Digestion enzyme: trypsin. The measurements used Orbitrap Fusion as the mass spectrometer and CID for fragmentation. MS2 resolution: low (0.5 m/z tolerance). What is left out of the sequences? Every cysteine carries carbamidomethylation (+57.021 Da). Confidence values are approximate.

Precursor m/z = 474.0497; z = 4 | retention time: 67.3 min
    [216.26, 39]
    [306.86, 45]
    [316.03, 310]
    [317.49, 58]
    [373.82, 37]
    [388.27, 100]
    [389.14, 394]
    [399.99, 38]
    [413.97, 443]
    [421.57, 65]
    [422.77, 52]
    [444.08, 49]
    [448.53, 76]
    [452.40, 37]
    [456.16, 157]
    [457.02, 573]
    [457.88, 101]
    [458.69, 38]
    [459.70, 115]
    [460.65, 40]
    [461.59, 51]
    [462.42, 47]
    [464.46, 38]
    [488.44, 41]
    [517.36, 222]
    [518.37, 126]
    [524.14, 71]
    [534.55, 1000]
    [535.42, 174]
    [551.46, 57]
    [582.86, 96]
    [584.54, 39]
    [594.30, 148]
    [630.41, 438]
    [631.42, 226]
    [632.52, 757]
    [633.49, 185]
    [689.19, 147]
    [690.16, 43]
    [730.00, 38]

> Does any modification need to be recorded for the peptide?
None to report.

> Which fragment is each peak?
388.27 y4, 517.36 y5 +E, 630.41 y6 +L, 316.03 y6 2+, 413.97 y8 2+ +PV, 534.55 b9 2+, 389.14 b10 3+ +P, 632.52 b11 2+ +V, 689.19 b12 2+ +L, 459.70 b12 3+, 631.42 y6 iso1

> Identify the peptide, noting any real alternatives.
KISNIRELLPVLEAVAK, almost certain, 99%